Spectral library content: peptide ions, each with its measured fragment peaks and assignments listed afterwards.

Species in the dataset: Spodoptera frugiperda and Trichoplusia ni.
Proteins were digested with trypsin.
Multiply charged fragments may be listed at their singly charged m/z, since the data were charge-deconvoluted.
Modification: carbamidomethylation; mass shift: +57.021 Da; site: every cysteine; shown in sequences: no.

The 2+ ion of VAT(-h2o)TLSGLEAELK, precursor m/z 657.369
846.458 ... 1000 (y8) | 959.544 ... 373 (y9) | 759.427 ... 343 (y7) | 1214.669 ... 341 (y12) |
1313.731 ... 215 (precursor) | 1125.614 ... 210 (y11-H2O) | 260.197 ... 205 (y2) | 460.276 ... 182 (y4) |
828.445 ... 146 (y8-H2O) | 147.113 ... 128 (y1) | 185.092 ... 127 (internal T(-h2o)T) | 1060.591 ... 116 (y10) |
129.102 ... 113 (y1-H2O) | 571.314 ... 111 (y5-H2O) | 171.113 ... 111 (b2) | 337.188 ... 107 (b4-H2O) |
589.321 ... 96 (y5) | 298.176 ... 95 (internal T(-h2o)TL) | 371.231 ... 80 (y3-H2O) | 143.118 ... 78 (a2) |
702.411 ... 70 (y6) | 941.529 ... 62 (y9-H2O) | 130.086 ... 47 (y1-NH3) | 157.097 ... 47 (internal T(-h2o)T-CO) |
228.134 ... 46 | 515.201 ... 46 | 1171.627 ... 45 | 238.118 ... 44 (internal AT(-h2o)T-H2O) |
355.198 ... 43 (b4) | 280.167 ... 43 (internal T(-h2o)TL-H2O) | 327.203 ... 39 (a4) | 1143.630 ... 35 (y11) |
854.465 ... 33 (b9) | 254.150 ... 33 (b3) | 579.361 ... 32 | 416.129 ... 32 |
648.356 ... 32 | 351.203 ... 32 | 1054.541 ... 32 (b11) | 587.271 ... 31 |
569.261 ... 31 | 314.172 ... 30 (internal LEA) | 308.161 ... 29 | 440.219 ... 28 |
422.275 ... 28 | 252.172 ... 27 | 387.187 ... 27 (internal SGLE) | 326.174 ... 26 |
666.345 ... 26 | 389.243 ... 26 (y3) | 213.086 ... 25 | 386.103 ... 25 |
187.144 ... 24 | 369.218 ... 24 | 195.077 ... 24 | 458.224 ... 23 |
167.080 ... 23 (internal T(-h2o)T-H2O) | 263.247 ... 23 | 450.274 ... 22 (b5-H2O) | 139.087 ... 22 |
278.751 ... 22 | 256.131 ... 21 (internal AT(-h2o)T) | 213.930 ... 20 | 329.225 ... 20
Reliability: high, 90%

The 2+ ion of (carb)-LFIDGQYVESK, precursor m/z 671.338
925.425 ... 1000 (y8) | 120.081 ... 469 (immonium F) | 810.399 ... 419 (y7) | 1038.515 ... 390 (y9) |
304.166 ... 384 (b2) | 129.103 ... 352 (a1) | 157.097 ... 304 (b1) | 233.166 ... 274 (internal FI-CO) |
1185.581 ... 244 (y10) | 1039.503 ... 214 | 169.097 ... 204 | 234.145 ... 189 (y2) |
261.160 ... 158 (internal FI) | 462.259 ... 148 (y4) | 801.468 ... 148 | 363.188 ... 135 (y3) |
625.317 ... 130 (y5) | 201.124 ... 130 (internal ID-CO) | 605.349 ... 123 | 226.119 ... 119 |
345.178 ... 109 (y3-H2O) | 301.114 ... 89 (internal DGQ) | 604.351 ... 75 | 141.102 ... 74 |
169.133 ... 74 | 464.176 ... 70 (internal DGQY) | 268.165 ... 53 | 173.128 ... 42 |
147.113 ... 40 (y1) | 423.243 ... 39 | 563.247 ... 34 | 908.411 ... 32 (y8-NH3) |
376.184 ... 32 | 272.162 ... 32 | 907.423 ... 30 (y8-H2O) | 379.233 ... 30 |
436.259 ... 29 | 422.244 ... 29 | 229.118 ... 28 (internal ID) | 417.253 ... 28 (b3) |
361.026 ... 27 | 876.508 ... 26 | 873.514 ... 26 | 970.558 ... 25 |
692.288 ... 24 | 213.160 ... 24 | 633.368 ... 24 | 240.172 ... 23 |
877.498 ... 23 | 349.155 ... 23 | 186.087 ... 23 (internal GQ) | 912.089 ... 22 |
183.113 ... 21 | 267.157 ... 20 | 337.191 ... 20 | 632.381 ... 20 |
794.375 ... 20 | 122.139 ... 15 | 161.143 ... 14 | 125.122 ... 13 |
127.949 ... 13 | 123.919 ... 12
Reliability: high, 85%